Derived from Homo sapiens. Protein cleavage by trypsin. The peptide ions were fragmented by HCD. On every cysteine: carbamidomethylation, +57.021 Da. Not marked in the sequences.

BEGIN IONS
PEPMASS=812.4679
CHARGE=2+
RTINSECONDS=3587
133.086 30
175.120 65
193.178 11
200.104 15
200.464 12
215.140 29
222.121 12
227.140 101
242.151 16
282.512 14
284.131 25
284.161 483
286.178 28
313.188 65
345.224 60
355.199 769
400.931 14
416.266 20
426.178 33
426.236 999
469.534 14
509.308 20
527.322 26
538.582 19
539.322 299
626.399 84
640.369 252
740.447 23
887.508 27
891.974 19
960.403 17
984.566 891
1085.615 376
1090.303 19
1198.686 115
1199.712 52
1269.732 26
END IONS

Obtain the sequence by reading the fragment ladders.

For precursor m/z 812.4679 and charge 2+: neutral mass 1622.921 Da.

y ions: C-terminus first, starting mass water plus a proton (19.018):
y1 175.120: +156.102 = R
y3 345.224: +170.104 = possibly A + V, or G + L/I
y4 416.266: +71.042 = A
y6 626.399: +210.133 = possibly L/I + P
y7 740.447: +114.048 = N
y8 887.508: +147.061 = F
y9 984.566: +97.058 = P
y10 1085.615: +101.049 = T
y11 1198.686: +113.071 = L/I
y12 1269.732: +71.046 = A
Delta mass, final y ion to intact peptide (MH+): 354.20 = a gap of unknown composition

We read the b series from the N-terminus, starting from a proton (1.007):
b? 227.140: +226.133 = a gap of unknown composition
b? 284.161: +57.021 = G
b? 355.199: +71.038 = A
b? 426.236: +71.037 = A
b? 539.322: +113.086 = L/I
b? 640.369: +101.047 = T

That gives [226.133 Da]GAALTPFN[210.133 Da]A[170.104 Da]R; these steps do not settle the rest. Leu and Ile weigh the same, so both are written L.

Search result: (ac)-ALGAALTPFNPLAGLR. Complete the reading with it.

The gap of 226.133 is (ac)-AL, calculated 226.132.
The gap of 210.133 is PL, calculated 210.137.
The gap of 170.104 is GL, calculated 170.106.
Calculated mass 1622.914 Da; observed 1622.921 Da.

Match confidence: 0.99
Peak identities: 175.120: y1, 200.104: GAA internal, 215.140: LT internal, 227.140: b2, 242.151: LGA internal, 284.161: b3, 286.178: ALT internal, 313.188: LGAA internal, 345.224: y3, 355.199: b4, 416.266: y4, 426.236: b5, 539.322: b6, 626.399: y6, 640.369: b7, 740.447: y7, 887.508: y8, 984.566: y9, 1085.615: y10, 1198.686: y11, 1269.732: y12